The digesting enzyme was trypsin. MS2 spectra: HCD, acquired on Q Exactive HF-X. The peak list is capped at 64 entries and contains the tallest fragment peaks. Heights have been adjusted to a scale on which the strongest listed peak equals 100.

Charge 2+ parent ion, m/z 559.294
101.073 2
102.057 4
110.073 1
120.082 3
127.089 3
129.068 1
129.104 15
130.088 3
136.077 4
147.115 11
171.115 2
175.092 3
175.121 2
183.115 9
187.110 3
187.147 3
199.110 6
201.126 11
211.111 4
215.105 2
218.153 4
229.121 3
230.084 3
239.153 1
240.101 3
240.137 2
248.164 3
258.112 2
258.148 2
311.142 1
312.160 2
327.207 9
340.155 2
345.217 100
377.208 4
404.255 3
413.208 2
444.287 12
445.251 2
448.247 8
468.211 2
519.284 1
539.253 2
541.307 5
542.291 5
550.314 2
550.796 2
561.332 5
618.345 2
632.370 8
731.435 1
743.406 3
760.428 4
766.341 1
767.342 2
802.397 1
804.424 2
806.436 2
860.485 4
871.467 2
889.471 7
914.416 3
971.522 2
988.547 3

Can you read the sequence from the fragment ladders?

With a charge of 2+, the precursor at m/z 559.294 amounts to 1116.573 Da as a neutral molecule.

Reading from the C-terminal end, the y series starts at water plus a proton (19.018):
y1 147.115: +128.097 = K
y3 377.208: +230.093 = perhaps E + T, or M + V (order unknown)
y4 448.247: +71.039 = A
y5 561.332: +113.085 = L/I
y6 632.370: +71.038 = A
y7 760.428: +128.058 = Q
y8 889.471: +129.043 = E
y9 988.547: +99.076 = V
Remaining mass between the last y ion and MH+: 129.03 = E

These singly charged ions give only part of the sequence: EVEQALA[230.093 Da]K. L is written for L/I.

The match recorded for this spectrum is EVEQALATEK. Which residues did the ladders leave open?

TE weighs 230.090, for the gap of 230.093.
Whole peptide: calculated 1116.566 Da, measured 1116.573.

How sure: 90%
Fragment matches: 101.073 [imm. Q], 102.057 [a1], 129.104 [y1-H2O], 130.088 [y1-NH3], 147.115 [y1], 201.126 [a2], 211.111 [b2-H2O], 229.121 [b2], 258.148 [y2-H2O], 340.155 [b3-H2O], 377.208 [y3], 448.247 [y4], 468.211 [b4-H2O], 539.253 [b5-H2O], 561.332 [y5], 632.370 [y6], 743.406 [y7-NH3], 760.428 [y7], 871.467 [y8-H2O], 889.471 [y8], 971.522 [y9-NH3], 988.547 [y9]